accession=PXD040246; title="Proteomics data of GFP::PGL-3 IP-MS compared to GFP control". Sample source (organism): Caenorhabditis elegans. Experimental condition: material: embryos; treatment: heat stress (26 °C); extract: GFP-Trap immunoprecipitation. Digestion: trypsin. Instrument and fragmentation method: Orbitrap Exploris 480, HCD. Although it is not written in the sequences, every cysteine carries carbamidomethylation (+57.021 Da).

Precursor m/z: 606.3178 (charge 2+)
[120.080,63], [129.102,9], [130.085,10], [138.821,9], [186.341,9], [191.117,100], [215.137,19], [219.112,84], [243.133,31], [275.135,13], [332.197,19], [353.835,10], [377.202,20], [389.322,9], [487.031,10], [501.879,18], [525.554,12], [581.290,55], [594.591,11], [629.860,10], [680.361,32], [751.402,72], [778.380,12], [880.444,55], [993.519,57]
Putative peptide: AFLEAVGFTEK - near certain, 99%
Mods: none
Calculated mass: 1210.6234 Da
Share of listed intensity explained: 83%
Source protein: UBX domain-containing protein 6 (ubxn-6, Q8WTJ4)
Location: 223-233
Organism: Caenorhabditis elegans
Neutral mass: 1210.621 Da
Order not fixed by the main ion series: A1-F2, G7-F8, T9-K11
What each peak is: 377.202 [y3], 581.290 [y5], 680.361 [y6], 751.402 [y7], 880.444 [y8], 993.519 [y9], 219.112 [b2], 332.197 [b3], 129.102 [y1-H2O], 130.085 [y1-NH3], 191.117 [a2], 215.137 [internal-LE-CO], 243.133 [internal-LE], 120.080 [imm F]